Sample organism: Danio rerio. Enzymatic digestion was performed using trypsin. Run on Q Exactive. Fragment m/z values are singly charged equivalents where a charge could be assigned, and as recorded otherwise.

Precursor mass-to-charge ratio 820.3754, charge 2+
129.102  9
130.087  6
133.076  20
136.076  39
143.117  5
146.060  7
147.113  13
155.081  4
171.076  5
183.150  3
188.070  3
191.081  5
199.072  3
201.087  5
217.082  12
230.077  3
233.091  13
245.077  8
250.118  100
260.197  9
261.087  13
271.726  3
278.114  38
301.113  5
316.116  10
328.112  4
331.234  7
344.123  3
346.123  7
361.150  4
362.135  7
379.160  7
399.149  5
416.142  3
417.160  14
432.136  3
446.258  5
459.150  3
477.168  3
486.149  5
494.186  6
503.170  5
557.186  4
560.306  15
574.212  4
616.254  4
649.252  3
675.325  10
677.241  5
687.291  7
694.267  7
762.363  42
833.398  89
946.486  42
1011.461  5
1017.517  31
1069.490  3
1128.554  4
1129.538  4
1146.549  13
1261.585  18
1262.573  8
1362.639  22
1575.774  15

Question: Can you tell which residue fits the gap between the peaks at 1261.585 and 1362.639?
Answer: The spacing comes out at 101.054. That corresponds to threonine (T), residue mass 101.048.

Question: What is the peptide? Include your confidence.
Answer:
#1 NYTDEAIASDNDAIK, 0.99

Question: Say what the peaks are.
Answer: y1 147.113 | y2 260.197 | y3 331.234 | y4 446.258 | y5 560.306 | y6 675.325 | y7 762.363 | y8 833.398 | y9 946.486 | y10 1017.517 | y11 1146.549 | y12 1261.585 | y13 1362.639 | b2 278.114 | b3 379.160 | b4 494.186 | b6 694.267 | y1-H2O 129.102 | y1-NH3 130.087 | y11-H2O 1128.554 | y11-NH3 1129.538 | b2-NH3 261.087 | b3-H2O 361.150 | b3-NH3 362.135 | b4-NH3 477.168 | b6-NH3 677.241 | a2 250.118 | int TD-H2O 199.072 | int EA 201.087 | int TD 217.082 | int DN 230.077 | int DE 245.077 | int NDA 301.113 | int DEA 316.116 | int TDE-H2O 328.112 | int TDE 346.123 | int DNDA 416.142 | int TDEA 417.160 | int SDND 432.136 | imm Y 136.076